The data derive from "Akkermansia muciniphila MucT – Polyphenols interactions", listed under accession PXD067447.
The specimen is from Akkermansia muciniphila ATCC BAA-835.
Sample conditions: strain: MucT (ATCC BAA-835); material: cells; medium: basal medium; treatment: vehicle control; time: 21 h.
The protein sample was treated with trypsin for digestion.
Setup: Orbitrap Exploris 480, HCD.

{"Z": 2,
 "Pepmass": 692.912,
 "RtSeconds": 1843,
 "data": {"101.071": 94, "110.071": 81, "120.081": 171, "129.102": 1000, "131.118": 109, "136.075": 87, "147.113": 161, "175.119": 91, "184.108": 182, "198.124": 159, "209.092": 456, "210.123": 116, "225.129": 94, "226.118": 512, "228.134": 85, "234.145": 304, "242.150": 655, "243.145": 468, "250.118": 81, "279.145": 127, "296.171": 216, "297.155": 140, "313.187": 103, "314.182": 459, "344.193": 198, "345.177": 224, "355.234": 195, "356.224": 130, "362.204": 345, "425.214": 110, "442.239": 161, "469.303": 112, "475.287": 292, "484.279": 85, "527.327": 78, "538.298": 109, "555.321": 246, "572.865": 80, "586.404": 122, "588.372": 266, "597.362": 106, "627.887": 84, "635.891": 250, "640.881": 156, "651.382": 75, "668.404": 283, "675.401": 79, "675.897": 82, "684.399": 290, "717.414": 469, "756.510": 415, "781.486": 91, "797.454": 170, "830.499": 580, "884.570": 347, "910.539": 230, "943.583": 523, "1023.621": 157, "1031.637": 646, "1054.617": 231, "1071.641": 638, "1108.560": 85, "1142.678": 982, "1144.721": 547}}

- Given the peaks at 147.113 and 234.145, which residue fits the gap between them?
  The gap is 87.032, which matches serine (S), residue mass 87.032.

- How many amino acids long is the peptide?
  12 residues.

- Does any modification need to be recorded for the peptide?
  Modifications to report: none.

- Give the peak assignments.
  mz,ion
101.071,imm Q
129.102,y1-H2O
147.113,y1
226.118,b2-NH3
234.145,y2
243.145,b2
296.171,b3-H2O
297.155,b3-NH3
313.187,internal AQL
314.182,b3
344.193,y3-H2O
345.177,y3-NH3
362.204,y3
425.214,b4-NH3
442.239,b4
469.303,internal LIEL
475.287,y4
484.279,internal QLIE
527.327,a5
538.298,b5-NH3
555.321,b5
588.372,y5
635.891,y11 2+
651.382,b6-NH3
668.404,b6
684.399,p-NH3 2+
717.414,y6
797.454,b7
830.499,y7
910.539,b8
943.583,y8
1023.621,b9
1054.617,y9-NH3
1071.641,y9
1142.678,y10

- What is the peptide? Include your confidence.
  NKAQLIELIQSK 99%
Apparently also in the isolation window: IQIFQGIVIAKR, 2+, precursor 693.44. Ions: y1 175.119, b2 242.150, b3 355.234, y5 586.404, y7 756.510, y8 884.570, y9 1031.637, y10 1144.721